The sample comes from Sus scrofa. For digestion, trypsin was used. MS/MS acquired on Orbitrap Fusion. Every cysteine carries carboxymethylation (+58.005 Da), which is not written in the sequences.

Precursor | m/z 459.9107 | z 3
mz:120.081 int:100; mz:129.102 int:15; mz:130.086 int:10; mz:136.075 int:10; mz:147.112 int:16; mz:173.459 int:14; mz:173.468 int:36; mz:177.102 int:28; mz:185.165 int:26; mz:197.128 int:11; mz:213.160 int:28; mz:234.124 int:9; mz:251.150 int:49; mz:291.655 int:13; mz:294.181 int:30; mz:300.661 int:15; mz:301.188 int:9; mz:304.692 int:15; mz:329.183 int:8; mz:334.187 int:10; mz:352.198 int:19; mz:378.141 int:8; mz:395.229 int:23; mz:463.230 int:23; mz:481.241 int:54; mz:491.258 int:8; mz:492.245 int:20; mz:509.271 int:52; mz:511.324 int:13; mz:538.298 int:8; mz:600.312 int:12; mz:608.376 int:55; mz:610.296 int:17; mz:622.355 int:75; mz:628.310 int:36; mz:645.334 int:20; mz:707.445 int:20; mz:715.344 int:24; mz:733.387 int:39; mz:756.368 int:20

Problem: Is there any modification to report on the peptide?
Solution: No modifications to list.

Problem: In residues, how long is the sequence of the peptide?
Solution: A total of 11 residues.

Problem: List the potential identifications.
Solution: LHTEFQLNTFK (99%)

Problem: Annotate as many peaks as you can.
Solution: 147.112 = y1, 294.181 = y2, 395.229 = y3, 509.271 = y4, 622.355 = y5, 251.150 = b2, 352.198 = b3, 481.241 = b4, 628.310 = b5, 756.368 = b6, 129.102 = y1-H2O, 130.086 = y1-NH3, 491.258 = y4-H2O, 733.387 = y6-NH3, 334.187 = b3-H2O, 463.230 = b4-H2O, 610.296 = b5-H2O, 600.312 = a5, 329.183 = internal-LNT, 120.081 = immonium F

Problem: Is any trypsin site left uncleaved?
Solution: Zero.

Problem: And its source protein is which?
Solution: Collagen alpha-5(VI) chain (COL6A5, A0A8D1H7U8), residues 76 to 86 (shared; other genes: 11).

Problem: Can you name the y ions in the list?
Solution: y1, y2, y3, y4 and y5.

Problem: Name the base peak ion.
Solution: Identity of m/z 120.081: immonium F - the immonium ion of phenylalanine.